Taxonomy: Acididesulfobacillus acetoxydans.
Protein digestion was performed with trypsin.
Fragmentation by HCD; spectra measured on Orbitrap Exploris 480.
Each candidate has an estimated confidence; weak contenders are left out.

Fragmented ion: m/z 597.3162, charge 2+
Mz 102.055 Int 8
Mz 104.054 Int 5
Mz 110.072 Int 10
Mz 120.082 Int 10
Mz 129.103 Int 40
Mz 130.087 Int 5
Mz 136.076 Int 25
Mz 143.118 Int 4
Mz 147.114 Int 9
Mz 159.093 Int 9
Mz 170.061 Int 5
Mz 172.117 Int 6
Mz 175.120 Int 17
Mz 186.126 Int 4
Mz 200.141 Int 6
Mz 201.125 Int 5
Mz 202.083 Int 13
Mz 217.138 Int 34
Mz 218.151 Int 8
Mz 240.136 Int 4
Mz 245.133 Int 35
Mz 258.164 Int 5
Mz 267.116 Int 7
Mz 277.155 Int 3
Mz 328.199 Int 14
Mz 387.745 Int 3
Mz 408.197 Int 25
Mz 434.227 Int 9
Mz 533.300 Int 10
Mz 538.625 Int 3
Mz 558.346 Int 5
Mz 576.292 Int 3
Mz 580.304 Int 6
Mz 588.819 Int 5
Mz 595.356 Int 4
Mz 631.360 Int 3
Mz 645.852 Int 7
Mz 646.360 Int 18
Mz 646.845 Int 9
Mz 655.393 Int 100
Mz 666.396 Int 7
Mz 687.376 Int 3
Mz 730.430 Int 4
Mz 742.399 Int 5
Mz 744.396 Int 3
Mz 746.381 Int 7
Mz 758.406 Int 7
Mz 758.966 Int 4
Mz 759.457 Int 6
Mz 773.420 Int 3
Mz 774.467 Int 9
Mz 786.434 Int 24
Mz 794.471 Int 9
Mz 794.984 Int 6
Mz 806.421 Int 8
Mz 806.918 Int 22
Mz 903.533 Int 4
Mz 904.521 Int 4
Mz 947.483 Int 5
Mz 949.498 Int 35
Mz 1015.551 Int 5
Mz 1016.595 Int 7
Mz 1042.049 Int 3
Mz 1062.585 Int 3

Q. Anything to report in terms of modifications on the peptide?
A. No modification to report.

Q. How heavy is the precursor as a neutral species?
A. In daltons, 1192.618, from (m/z − 1.00728) × 2.

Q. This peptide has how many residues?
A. The peptide has 11 residues.

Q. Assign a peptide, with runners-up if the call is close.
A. MLYMPGGGLVR [firm]

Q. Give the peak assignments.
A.
  104.05 immonium M
  136.08 immonium Y
  175.12 y1
  217.14 a2
  245.13 b2
  277.16 int(LY)
  328.20 y7^2+
  408.20 b3
  655.39 y7
  786.43 y8
  949.50 y9
  1062.59 y10
Further peaks fit a co-eluting peptide: SNAGKTTLLEKLVSEAK, charge 3, m/z 597.01; its peaks: y1 147.11, b2 202.08, y2 218.15, y4 434.23, y5 533.30, b8 773.42, b10 1015.55